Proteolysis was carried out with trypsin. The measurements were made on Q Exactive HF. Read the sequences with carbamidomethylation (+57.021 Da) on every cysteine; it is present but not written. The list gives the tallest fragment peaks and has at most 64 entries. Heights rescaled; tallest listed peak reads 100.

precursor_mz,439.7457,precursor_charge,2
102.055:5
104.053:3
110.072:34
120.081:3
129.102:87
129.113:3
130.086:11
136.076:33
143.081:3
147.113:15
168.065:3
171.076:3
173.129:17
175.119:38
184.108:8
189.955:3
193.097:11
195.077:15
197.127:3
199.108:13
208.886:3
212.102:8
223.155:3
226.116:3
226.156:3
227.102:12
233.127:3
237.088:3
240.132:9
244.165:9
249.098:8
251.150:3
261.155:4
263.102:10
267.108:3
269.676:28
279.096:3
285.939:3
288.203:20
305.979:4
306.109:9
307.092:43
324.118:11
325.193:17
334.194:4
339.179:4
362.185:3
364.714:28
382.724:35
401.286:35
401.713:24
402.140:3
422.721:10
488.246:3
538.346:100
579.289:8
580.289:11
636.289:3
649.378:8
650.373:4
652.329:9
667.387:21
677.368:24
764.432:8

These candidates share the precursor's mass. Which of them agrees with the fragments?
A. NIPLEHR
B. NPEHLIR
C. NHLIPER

B, that is, NPEHLIR.

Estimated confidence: very high
Fragment ions: imm(E) = 102.06, imm(H) = 110.07, imm(R) = 129.11, y1 = 175.12, a2 = 184.11, b2-NH3 = 195.08, int PE-CO = 199.11, b2 = 212.10, int HL-CO = 223.16, int PE = 227.10, int EH-H2O = 249.10, int HL = 251.15, int EH = 267.11, y4++ = 269.68, y2 = 288.20, b3-NH3 = 324.12, y5-H2O++ = 325.19, y5++ = 334.19, y6++ = 382.72, y3 = 401.29, y4 = 538.35, y5-H2O = 649.38, y5 = 667.39, y6 = 764.43